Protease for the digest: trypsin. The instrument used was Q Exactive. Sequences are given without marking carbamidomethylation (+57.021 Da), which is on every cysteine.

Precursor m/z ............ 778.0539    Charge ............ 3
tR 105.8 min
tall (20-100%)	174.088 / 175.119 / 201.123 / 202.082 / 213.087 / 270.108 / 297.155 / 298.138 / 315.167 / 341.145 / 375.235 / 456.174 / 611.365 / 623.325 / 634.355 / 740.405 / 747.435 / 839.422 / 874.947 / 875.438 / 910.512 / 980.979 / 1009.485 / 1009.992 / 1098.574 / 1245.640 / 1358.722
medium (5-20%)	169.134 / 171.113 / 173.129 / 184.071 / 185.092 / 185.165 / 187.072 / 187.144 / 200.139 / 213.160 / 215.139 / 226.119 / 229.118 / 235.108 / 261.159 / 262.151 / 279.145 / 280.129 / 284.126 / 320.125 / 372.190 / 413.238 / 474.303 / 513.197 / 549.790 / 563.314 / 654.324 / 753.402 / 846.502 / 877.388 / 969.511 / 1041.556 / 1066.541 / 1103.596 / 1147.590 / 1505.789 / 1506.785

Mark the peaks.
{"171.113": "int(LG)", "173.129": "int(SL-CO)", "174.088": "a2", "175.119": "y1", "184.071": "b2-H2O", "185.092": "int(PD-CO)", "185.165": "int(VL-CO)", "187.072": "int(DA)", "201.123": "int(SL)", "202.082": "b2", "213.087": "int(PD)", "213.160": "int(VL)", "261.159": "int(FI)", "262.151": "y2", "270.108": "int(GPD)", "284.126": "int(PDA)", "297.155": "b3-H2O", "298.138": "b3-NH3", "315.167": "b3", "320.125": "int(GDF)", "341.145": "int(GPDA)", "372.190": "b4", "375.235": "y3", "456.174": "int(PDAGD)", "474.303": "y4", "549.790": "y10++", "611.365": "y5", "623.325": "y11++", "740.405": "y6", "753.402": "y13++", "839.422": "y15++", "874.947": "y16++", "910.512": "y8", "980.979": "y18++", "1009.485": "y19++", "1009.992": "y19++ isotope", "1041.556": "y9", "1098.574": "y10", "1245.640": "y11", "1358.722": "y12", "1505.789": "y13", "1506.785": "y13 isotope"}

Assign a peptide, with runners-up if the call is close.
NSLGPDAGDFIFGMGIEHVLSR
Confidence: 99%

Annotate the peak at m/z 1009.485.
The ion y19++ gives the peak at m/z 1009.485; it corresponds to the last 19 residues (GPDAGDFIFGMGIEHVLSR), charge 2+.

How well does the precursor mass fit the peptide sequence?
Since the calculated m/z is 778.0512, the error works out to +3.5 ppm.

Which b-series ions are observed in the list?
b2, b3 and b4.